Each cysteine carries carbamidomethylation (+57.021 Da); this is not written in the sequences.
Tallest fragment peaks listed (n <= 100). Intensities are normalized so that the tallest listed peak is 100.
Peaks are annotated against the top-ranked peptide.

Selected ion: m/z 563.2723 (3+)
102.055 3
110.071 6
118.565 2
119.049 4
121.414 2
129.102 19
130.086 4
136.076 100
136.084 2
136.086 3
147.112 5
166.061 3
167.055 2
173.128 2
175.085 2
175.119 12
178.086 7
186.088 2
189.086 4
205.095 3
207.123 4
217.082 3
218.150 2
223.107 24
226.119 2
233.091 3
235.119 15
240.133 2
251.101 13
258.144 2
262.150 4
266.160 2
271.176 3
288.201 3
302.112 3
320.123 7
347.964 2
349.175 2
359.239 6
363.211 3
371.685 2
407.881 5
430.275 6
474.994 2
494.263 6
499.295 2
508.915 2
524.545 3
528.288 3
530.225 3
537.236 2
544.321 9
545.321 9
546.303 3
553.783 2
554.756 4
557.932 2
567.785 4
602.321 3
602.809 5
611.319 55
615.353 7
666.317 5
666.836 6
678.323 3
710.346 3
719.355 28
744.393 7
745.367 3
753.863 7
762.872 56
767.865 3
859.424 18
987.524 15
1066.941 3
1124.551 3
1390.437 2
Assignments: y1 at 175.119, y2 at 288.201, y3 at 359.239, y4 at 430.275, y5 at 544.321, y6 at 615.353, y7 at 744.393, y8 at 859.424, y9 at 987.524, y9^2+ at 494.263, y11^2+ at 611.319, y13^2+ at 719.355, y14^2+ at 762.872, y14^3+ at 508.915, b2 at 251.101, y2-NH3 at 271.176, y10-H2O^2+ at 553.783, y11-NH3^2+ at 602.809, y12-H2O^2+ at 666.836, y13-H2O^2+ at 710.346, y14-H2O^2+ at 753.863, b2-H2O at 233.091, b3-H2O at 320.123, a2 at 223.107, int(AN) at 186.088, int(SE-CO) at 189.086, int(PH-CO) at 207.123, int(SE) at 217.082, int(PH) at 235.119, int(HK) at 266.160, int(PHK) at 363.211, int(PHKDEA) at 678.323, imm E at 102.055, imm H at 110.071, imm Y at 136.076
Peptide call: YSSEPHKDEANAAIR
Confidence: very high
Elemental formula: C71H110N22O26; Error: -0.6 ppm; Backbone bonds with an ion: 12 of 14; Precursor neutral mass: 1686.795 Da; Order not shown by the fragments: S3-E4, P5-H6

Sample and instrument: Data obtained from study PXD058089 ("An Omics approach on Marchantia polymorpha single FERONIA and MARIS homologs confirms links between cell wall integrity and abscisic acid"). Sample: Marchantia polymorpha. Experimental condition: run type: fraction series; material: thallus with rhizoids; pooled conditions: Tak-1, Tak-2, Mpfer-1, Mpmri-1; extract: strong cation exchange fractionation; fraction: SCX fraction 8. Protease for the digest: trypsin. Instrument = Q Exactive Plus; fragmentation = HCD.